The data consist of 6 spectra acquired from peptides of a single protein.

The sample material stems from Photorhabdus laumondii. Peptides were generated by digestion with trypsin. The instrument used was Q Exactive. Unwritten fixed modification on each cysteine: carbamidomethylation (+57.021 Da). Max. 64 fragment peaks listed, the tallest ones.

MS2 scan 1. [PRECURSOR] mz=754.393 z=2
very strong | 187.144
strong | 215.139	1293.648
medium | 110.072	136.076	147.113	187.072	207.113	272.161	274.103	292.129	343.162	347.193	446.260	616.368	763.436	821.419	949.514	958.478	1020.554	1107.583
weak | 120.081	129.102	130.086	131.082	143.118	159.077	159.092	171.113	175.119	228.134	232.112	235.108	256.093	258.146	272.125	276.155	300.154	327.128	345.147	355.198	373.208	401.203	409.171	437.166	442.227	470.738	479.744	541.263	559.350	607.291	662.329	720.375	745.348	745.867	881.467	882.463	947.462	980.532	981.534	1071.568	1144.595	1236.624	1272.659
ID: TLGESAWFGLVAEK
Assignment confidence: 99%
Competing matches: -
Ions assigned:
mz,ion
120.081,immonium F
129.102,y1-H2O
130.086,y1-NH3
131.082,internal-SA-CO
143.118,internal-LG-CO
147.113,y1
159.077,internal-SA
159.092,immonium W
171.113,internal-LG
187.072,internal-GE
187.144,a2
215.139,b2
256.093,internal-GES-H2O
258.146,y2-H2O
272.161,b3
274.103,internal-GES
276.155,y2
300.154,internal-LGE
345.147,internal-GESA
347.193,y3
373.208,a4
401.203,b4
446.260,y4
541.263,b6-H2O
559.350,y5
616.368,y6
745.348,b7
763.436,y7
949.514,y8
1020.554,y9
1107.583,y10
1236.624,y11
1293.648,y12

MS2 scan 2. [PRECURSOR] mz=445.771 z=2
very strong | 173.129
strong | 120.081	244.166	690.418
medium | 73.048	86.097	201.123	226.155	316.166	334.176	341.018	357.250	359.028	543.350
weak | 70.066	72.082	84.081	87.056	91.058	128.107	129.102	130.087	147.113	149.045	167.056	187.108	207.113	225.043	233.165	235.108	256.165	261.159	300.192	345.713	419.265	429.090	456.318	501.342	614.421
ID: SLFSVLPK
Assignment confidence: 99%
Competing matches: -
Ions assigned:
mz,ion
70.066,immonium P
72.082,immonium V
84.081,immonium K-NH3
86.097,immonium L/I
120.081,immonium F
129.102,y1-H2O
130.087,y1-NH3
147.113,y1
173.129,a2
187.108,internal-SV
201.123,b2
207.113,internal-FS-CO
226.155,y2-H2O
233.165,internal-LF-CO
235.108,internal-FS
244.166,y2
261.159,internal-LF
300.192,internal-SVL
316.166,internal-FSV-H2O
334.176,internal-FSV
345.713,y6²⁺
357.250,y3
456.318,y4
543.350,y5
690.418,y6

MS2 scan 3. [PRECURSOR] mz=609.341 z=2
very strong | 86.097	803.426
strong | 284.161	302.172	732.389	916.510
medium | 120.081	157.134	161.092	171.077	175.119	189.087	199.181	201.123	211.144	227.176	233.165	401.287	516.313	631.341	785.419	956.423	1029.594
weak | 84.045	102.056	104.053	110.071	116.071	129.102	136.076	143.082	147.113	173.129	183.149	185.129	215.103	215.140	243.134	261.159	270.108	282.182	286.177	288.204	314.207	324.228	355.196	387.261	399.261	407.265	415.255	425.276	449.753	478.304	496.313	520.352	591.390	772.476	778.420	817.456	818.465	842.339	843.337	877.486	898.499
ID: TSLLATDDLIR
Assignment confidence: 99%
Competing matches: -
Ions assigned:
mz,ion
86.097,immonium L/I
157.134,internal-LA-CO
161.092,a2
171.077,b2-H2O
173.129,internal-SL-CO
175.119,y1
185.129,internal-LA
189.087,b2
199.181,internal-LL-CO
201.123,internal-SL
227.176,internal-LL
284.161,b3-H2O
286.177,internal-LAT
288.204,y2
302.172,b3
314.207,internal-SLL
387.261,a4
399.261,internal-LLAT
401.287,y3
415.255,b4
449.753,y8-H2O²⁺
516.313,y4
631.341,y5
732.389,y6
785.419,y7-H2O
803.426,y7
898.499,y8-H2O
916.510,y8
1029.594,y9

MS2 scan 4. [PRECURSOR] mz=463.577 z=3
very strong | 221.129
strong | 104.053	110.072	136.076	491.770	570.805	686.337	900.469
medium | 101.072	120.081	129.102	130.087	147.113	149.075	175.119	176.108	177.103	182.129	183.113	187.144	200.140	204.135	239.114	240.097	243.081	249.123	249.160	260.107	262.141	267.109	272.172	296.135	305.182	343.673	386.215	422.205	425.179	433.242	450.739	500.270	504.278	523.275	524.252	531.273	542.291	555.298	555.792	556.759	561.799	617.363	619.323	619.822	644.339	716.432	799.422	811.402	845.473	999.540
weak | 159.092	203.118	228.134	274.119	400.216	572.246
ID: TFGTHEVIAQTGK
Assignment confidence: 99%
Competing matches: -
Ions assigned:
mz,ion
101.072,immonium Q
110.072,immonium H
120.081,immonium F
129.102,y1-H2O
130.087,y1-NH3
147.113,y1
204.135,y2
221.129,a2
239.114,internal-TH
249.123,b2
267.109,internal-HE
296.135,internal-GTH
305.182,y3
425.179,internal-GTHE
433.242,y4
491.770,y9²⁺
504.278,y5
542.291,y10²⁺
561.799,y11-H2O²⁺
570.805,y11²⁺
617.363,y6
644.339,y12²⁺
716.432,y7
845.473,y8
Likely co-fragmented peptide: MQQVTIYHNPR/3 at m/z 462.90, with y1 175.119, b2 260.107, y2 272.172, y3 386.215, y4 523.275, y5 686.337, y6 799.422, y7 900.469, y8 999.540

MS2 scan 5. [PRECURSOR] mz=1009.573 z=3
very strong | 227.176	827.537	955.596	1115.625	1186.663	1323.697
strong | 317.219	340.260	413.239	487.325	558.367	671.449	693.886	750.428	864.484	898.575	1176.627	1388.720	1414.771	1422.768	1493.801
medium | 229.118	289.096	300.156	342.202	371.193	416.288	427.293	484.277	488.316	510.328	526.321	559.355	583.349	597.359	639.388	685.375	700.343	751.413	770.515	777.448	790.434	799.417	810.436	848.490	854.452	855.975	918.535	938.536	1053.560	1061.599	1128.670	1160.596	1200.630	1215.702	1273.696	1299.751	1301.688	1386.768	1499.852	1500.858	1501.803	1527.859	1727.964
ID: LLLSTFDKPLSGNLLDIACGAGVLAAVLGK
Assignment confidence: 99%
Competing matches: -
Ions assigned:
mz,ion
227.176,b2
229.118,internal-LD
289.096,internal-ACG
300.156,internal-DIA
317.219,y3
340.260,b3
342.202,internal-LLD
413.239,internal-LDIA
416.288,y4
427.293,b4
487.325,y5
510.328,b5-H2O
558.367,y6
671.449,y7
685.375,b13-NH3²⁺
693.886,b13²⁺
750.428,b14²⁺
770.515,y8
790.434,b7
827.537,y9
855.975,b16-NH3²⁺
864.484,b16²⁺
898.575,y10
918.535,b8
955.596,y11
1115.625,y12
1128.670,b10
1186.663,y13
1215.702,b11
1299.751,y14
1386.768,b13
1414.771,y15
1499.852,b14
1500.858,b14 iso1
1527.859,y16
1727.964,b16

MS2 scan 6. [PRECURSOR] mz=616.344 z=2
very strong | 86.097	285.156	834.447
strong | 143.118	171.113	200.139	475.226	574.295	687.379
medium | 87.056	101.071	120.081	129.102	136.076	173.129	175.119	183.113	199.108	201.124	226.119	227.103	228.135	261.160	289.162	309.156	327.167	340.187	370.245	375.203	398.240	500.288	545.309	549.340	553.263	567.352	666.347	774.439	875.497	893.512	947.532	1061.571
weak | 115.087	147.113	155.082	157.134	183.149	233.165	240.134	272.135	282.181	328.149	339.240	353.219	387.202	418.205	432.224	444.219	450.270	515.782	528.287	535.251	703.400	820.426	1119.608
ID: GINIFIVGENR
Assignment confidence: 99%
Competing matches: -
Ions assigned:
mz,ion
86.097,immonium L/I
87.056,immonium N
120.081,immonium F
143.118,a2
171.113,b2
175.119,y1
200.139,internal-IN-CO
228.135,internal-IN
233.165,internal-IF-CO
261.160,internal-IF
272.135,y2-NH3
285.156,b3
289.162,y2
370.245,a4
375.203,internal-NIF
398.240,b4
418.205,y3
475.226,y4
528.287,b5-NH3
545.309,b5
574.295,y5
687.379,y6
834.447,y7
947.532,y8
1061.571,y9

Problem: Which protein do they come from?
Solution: Ribosomal RNA small subunit methyltransferase C (rsmC, Q7MZN0).

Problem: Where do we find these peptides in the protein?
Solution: TLGESAWFGLVAEK (58-71), SLFSVLPK (97-104), GINIFIVGENR (105-115), LLLSTFDKPLSGNLLDIACGAGVLAAVLGK (187-216), TSLLATDDLIR (277-287), TFGTHEVIAQTGK (316-328).

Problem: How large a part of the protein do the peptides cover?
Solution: 87 of its 338 residues (26%).